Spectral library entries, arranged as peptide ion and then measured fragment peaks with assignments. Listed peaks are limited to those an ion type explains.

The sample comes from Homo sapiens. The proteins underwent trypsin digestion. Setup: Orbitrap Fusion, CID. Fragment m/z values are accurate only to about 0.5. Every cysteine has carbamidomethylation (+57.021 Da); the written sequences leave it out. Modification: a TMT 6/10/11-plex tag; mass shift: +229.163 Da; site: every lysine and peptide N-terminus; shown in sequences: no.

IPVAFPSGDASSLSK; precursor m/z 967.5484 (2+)
315.3	18	a_1
343.2	59	b_1
376.3	27	y_1
539.4	20	b_3
589.5	22	y_10^2
610.3	32	b_4
663.1	29	y_4 or y_11^2
757.3	42	b_5
796.8	100	y_14^2
821.3	55	y_6
822.5	34	y_6 M+1
918.5	19	y_7-18
941.3	34	b_7
1113.4	27	b_9
1177.3	94	y_10
1324.5	31	y_11
1378.6	23	y_12-17
1395.6	21	y_12
1591.8	78	y_14
Estimated probability: 90%

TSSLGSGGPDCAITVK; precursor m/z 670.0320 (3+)
376.3	51	y_1
377.4	9	y_1 M+1
475.4	16	y_2
476.3	3	y_2 M+1
505.3	4	b_3
544.6	10	b_10^2
567.0	5	y_8^2
576.4	33	y_3
577.5	8	y_3 M+1
615.0	22	y_10-18^2
618.4	8	b_4
625.1	9	b_11^2
658.3	12	y_11-18^2 or b_5-17
689.4	9	y_4
690.5	3	y_4 M+1
696.0	3	y_12^2
708.1	9	b_13-18^2
717.0	37	b_13^2
758.4	24	b_14-18^2
762.4	5	b_6
767.5	33	b_14^2
808.2	100	b_15-18^2
817.3	12	b_15^2
Estimated probability: 99%